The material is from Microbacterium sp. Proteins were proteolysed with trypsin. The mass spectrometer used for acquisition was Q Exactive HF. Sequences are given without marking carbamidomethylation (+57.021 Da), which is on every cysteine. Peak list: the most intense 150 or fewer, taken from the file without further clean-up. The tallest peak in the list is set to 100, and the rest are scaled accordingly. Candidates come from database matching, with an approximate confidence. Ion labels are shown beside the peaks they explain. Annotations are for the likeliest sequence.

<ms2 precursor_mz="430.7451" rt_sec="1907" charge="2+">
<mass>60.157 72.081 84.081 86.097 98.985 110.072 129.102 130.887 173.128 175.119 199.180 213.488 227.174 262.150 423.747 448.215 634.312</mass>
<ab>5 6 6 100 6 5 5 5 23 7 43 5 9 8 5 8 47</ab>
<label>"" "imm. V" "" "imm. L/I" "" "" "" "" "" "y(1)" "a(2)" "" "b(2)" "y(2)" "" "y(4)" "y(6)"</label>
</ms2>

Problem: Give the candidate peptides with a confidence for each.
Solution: ILSVGESR (0.98)

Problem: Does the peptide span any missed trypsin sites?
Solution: No.

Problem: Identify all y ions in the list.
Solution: y1, y2, y4 and y6.

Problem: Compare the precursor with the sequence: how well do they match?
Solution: The theoretical value, m/z 430.7454, yields a relative error of -0.8 ppm.